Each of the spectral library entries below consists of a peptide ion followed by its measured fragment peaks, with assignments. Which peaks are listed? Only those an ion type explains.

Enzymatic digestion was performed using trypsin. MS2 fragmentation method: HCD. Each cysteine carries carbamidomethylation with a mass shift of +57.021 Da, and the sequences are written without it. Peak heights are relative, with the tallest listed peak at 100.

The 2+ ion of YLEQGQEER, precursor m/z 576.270
(988.466, 19) y(8)
(875.383, 100) y(7)
(857.372, 20) y(7)-H2O
(746.340, 45) y(6)
(729.316, 20) y(6)-NH3
(728.334, 6) y(6)-H2O
(618.282, 50) y(5)
(601.256, 4) y(5)-NH3
(561.266, 4) y(4)
(433.202, 9) y(3)
(406.198, 4) b(3)
(371.193, 1) LEQ internal
(364.670, 2) y(6)-H2O 2+
(315.129, 1) EQG internal
(314.145, 2) QGQ internal
(304.161, 16) y(2)
(297.120, 5) EQG-H2O internal
(287.136, 1) y(2)-NH3
(277.154, 26) b(2)
(258.108, 2) EQ internal
(249.159, 94) a(2)
(243.133, 6) LE internal
(240.098, 8) EQ-H2O internal
(215.139, 5) LE-CO internal
(186.087, 2) QG internal
(175.119, 13) y(1)
(158.092, 1) y(1)-NH3
Certainty: 0.99

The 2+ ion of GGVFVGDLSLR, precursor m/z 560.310
(906.504, 43) y(8)
(759.435, 58) y(7)
(660.368, 100) y(6)
(603.350, 7) y(5)
(488.320, 40) y(4)
(375.235, 3) y(3)
(361.188, 7) b(4)
(333.194, 5) a(4)
(247.144, 6) VF internal
(219.149, 23) VF-CO internal
(214.119, 37) b(3)
(201.123, 5) LS internal
(186.124, 6) a(3)
(175.119, 15) y(1)
(173.128, 5) LS-CO internal
Certainty: 0.99

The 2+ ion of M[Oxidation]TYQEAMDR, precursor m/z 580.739
(1013.442, 26) y(8)
(912.383, 100) y(7)
(749.323, 91) y(6)
(732.300, 49) y(6)-NH3
(621.264, 91) y(5)
(603.255, 8) y(5)-H2O
(498.222, 5) y(8)-H2O 2+
(492.223, 55) y(4)
(421.183, 17) y(3)
(412.155, 18) b(3)
(375.165, 4) y(6) 2+
(366.158, 7) y(6)-H2O 2+
(292.129, 15) YQ internal
(290.146, 10) y(2)
(249.089, 41) b(2)
(221.094, 30) a(2)
(203.084, 4) AM internal
(185.092, 5) b(2)-CH4SO
(175.119, 42) y(1)
Certainty: 0.99

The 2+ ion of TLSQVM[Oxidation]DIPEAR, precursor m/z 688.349
(1161.561, 17) y(10)
(1097.557, 47) y(10)-CH4SO
(946.467, 42) y(8)
(882.466, 38) y(8)-CH4SO
(847.398, 42) y(7)
(783.400, 37) y(7)-CH4SO
(700.362, 40) y(6)
(679.347, 14) parent-H2O 2+
(585.335, 44) y(5)
(472.250, 100) y(4)
(246.156, 33) y(2)
(216.097, 39) SQ internal
(215.138, 44) b(2)
(198.086, 7) SQ-H2O internal
(188.105, 6) SQ-CO internal
(187.144, 89) a(2)
(175.118, 15) y(1)
Certainty: 0.99

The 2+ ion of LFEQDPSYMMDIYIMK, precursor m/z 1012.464
(1506.665, 29) y(12)
(1392.641, 100) y(11) M+1
(1391.641, 79) y(11)
(1207.563, 19) y(9)
(913.456, 23) y(7)
(782.412, 21) y(6)
(725.266, 44) PSYMMD internal
(667.386, 27) y(5)
(633.288, 8) b(5)
(554.301, 43) y(4)
(520.206, 15) FEQD internal
(479.195, 7) PSYM internal
(405.177, 18) FEQ internal
(391.242, 11) y(3)
(390.203, 24) b(3)
(373.138, 19) EQD internal
(355.124, 44) EQD-H2O internal
(348.157, 18) PSY internal
(330.145, 5) PSY-H2O internal
(278.153, 34) y(2)
(277.157, 5) IY internal
(277.118, 25) FE internal
(261.159, 82) b(2)
(258.109, 19) EQ internal
(249.123, 10) FE-CO internal
(244.093, 16) QD internal
(240.098, 36) EQ-H2O internal
(233.165, 92) a(2)
(229.118, 7) DI internal
(201.124, 7) DI-CO internal
(185.092, 6) PS internal
(167.082, 5) PS-H2O internal
(147.112, 22) y(1)
Certainty: 0.99